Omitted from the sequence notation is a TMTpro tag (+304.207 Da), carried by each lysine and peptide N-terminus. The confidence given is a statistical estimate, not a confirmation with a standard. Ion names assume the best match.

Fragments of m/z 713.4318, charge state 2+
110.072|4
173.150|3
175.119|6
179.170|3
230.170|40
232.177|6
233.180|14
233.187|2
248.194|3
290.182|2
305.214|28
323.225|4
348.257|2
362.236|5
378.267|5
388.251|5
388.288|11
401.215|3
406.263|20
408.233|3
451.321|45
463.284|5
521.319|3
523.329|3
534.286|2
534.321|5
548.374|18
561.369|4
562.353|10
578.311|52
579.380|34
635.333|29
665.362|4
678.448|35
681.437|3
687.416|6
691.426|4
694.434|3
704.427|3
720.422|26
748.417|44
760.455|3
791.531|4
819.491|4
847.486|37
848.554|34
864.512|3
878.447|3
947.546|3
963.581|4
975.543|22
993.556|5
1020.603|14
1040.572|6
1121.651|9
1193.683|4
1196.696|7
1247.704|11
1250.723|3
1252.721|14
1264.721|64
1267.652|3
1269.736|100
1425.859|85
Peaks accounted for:
- 305.214: whole tag
- 378.267: a1
- 406.263: b1
- 451.321: y1
- 463.284: b2
- 561.369: y2-18
- 562.353: y2-17
- 578.311: b3
- 579.380: y2
- 635.333: b4
- 678.448: y3
- 704.427: prec-18^2
- 720.422: a5
- 748.417: b5
- 791.531: y4
- 819.491: a6
- 847.486: b6
- 848.554: y5
- 947.546: a7
- 963.581: y6
- 975.543: b7
- 1020.603: y7
- 1425.859: prec
ID: TGDGIVQK
Probability: 99%
Modified residues: only the fixed ones | Elemental formula: C50[13C]14H110N12[15N]4O19 | Mass error: +0.4 ppm | Protein: Utrophin (UTRN, P46939) | Location: 2038-2045 | Protein's organism: Homo sapiens | Precursor neutral mass: 1424.849 Da | Residues the ladder does not order: none

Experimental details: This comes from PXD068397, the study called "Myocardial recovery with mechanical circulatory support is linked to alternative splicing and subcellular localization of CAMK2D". The biological source of the sample is Homo sapiens. Proteins were subjected to digestion with trypsin. The mass spectrometer used for acquisition was Q Exactive HF-X. Fragment m/z values are singly charged equivalents where a charge could be assigned, and as recorded otherwise.